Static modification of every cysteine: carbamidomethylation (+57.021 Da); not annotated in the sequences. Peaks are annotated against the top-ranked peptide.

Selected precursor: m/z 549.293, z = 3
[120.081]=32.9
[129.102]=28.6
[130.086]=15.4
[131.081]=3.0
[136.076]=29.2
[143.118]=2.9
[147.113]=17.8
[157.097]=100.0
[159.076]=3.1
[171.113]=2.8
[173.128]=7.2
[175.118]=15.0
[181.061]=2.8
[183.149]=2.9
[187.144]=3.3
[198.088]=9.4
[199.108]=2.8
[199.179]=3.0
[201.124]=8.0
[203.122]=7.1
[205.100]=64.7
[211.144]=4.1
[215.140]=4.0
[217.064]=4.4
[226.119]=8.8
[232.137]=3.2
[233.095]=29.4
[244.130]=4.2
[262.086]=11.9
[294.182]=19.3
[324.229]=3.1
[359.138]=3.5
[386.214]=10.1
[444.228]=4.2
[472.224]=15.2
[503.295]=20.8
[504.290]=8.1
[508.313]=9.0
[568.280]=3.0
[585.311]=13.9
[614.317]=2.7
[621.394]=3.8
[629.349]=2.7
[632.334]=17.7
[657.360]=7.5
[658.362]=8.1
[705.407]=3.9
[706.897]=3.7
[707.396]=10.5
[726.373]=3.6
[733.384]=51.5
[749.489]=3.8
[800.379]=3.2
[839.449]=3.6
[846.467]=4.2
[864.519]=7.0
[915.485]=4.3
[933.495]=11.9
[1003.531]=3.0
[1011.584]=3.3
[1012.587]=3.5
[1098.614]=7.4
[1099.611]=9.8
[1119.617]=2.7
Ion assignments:
175.118 y1 +R
503.295 y4 +SQL
632.334 y5 +E
733.384 y6 +T
846.467 y7 +L
933.495 y8 +S
262.086 b2 +M(ox)N
359.138 b3 +P
472.224 b4 +L
585.311 b5 +I
614.317 y5-H2O
915.485 y8-H2O
198.088 b2-CH4SO
568.280 b5-NH3
444.228 a4
324.229 int PLI
Candidate peptides:
1. M(ox)NPLIQSLTESQLR, 99%
PTMs: oxidation on M1
Elemental formula: C69H120N20O24S
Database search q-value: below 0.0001
Measured neutral mass: 1644.857 Da
Order not shown by the fragments: M1-N2, S11-L13
Further peaks fit a co-eluting peptide: TMVGSASFDKITLFK [z=3] - y1 147.113, b2 233.095, y2 294.182, y4 508.313, y5 621.394, y6 749.489, y7 864.519, y8 1011.584, y9 1098.614

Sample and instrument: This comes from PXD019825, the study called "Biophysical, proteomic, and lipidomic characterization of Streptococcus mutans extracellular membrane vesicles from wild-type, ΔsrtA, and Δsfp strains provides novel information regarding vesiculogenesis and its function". The sample material stems from Streptococcus mutans serotype C. The enzyme used for digestion was trypsin. Instrument of acquisition: Q Exactive HF.